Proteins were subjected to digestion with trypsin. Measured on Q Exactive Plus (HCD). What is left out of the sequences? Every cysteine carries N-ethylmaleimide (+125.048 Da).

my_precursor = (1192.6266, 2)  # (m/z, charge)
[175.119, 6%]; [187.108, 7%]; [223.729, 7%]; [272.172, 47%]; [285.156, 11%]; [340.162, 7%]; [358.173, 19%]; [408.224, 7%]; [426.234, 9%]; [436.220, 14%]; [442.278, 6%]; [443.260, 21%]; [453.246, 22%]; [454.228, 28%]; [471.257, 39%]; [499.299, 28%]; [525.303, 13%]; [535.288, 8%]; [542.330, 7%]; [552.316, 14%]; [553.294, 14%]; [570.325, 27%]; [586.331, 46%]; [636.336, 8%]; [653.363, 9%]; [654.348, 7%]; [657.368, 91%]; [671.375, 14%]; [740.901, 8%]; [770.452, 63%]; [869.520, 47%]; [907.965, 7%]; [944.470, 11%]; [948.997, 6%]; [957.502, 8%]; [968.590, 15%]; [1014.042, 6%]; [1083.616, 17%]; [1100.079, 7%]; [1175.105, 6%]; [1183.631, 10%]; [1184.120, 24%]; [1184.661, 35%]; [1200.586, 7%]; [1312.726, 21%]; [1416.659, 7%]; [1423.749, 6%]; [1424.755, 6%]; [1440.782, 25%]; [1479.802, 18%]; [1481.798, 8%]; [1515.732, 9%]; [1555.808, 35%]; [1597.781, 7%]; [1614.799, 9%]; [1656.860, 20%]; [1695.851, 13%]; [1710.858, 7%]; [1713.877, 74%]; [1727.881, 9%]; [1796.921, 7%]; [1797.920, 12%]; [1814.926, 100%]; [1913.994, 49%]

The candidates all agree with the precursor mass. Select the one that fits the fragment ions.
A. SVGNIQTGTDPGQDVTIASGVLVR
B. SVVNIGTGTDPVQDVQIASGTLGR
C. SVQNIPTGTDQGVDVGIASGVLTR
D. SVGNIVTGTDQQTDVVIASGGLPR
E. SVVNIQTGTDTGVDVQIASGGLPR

D = SVGNIVTGTDQQTDVVIASGGLPR. How many b and y ions does each candidate match? 7 for A, 11 for B, 2 for C, 32 for D and 10 for E.

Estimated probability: 99%
Assignments: 1814.926 y18, 657.368 y7, 1713.877 y17, 770.452 y8, 1913.994 y19, 869.520 y9, 272.172 y2, 586.331 y6, 471.257 b5, 1555.808 y15, 1184.661 y12, 454.228 b5-NH3, 499.299 y5, 570.325 b6, 1440.782 y14, 1184.120 precursor-NH3(2+), 453.246 b5-H2O, 1312.726 y13, 443.260 a5, 1656.860 y16, 358.173 b4, 1083.616 y11, 968.590 y10, 552.316 b6-H2O, 553.294 b6-NH3, 671.375 b7, 1797.920 y18-H2O 13C, 944.470 b10, 285.156 int(GNI), 653.363 b7-H2O, 1727.881 b17, 1614.799 b16, 1515.732 b15, 957.502 y19(2+), 340.162 b4-H2O, 1597.781 b16-NH3, 187.108 b2, 1710.858 b17-NH3, 654.348 b7-NH3, 1416.659 b14, 1796.921 y18-H2O, 1200.586 b12, 907.965 y18(2+), 542.330 a6, 175.119 y1, 1014.042 y20(2+), 442.278 y4, 1424.755 y14-NH3 13C, 1423.749 y14-NH3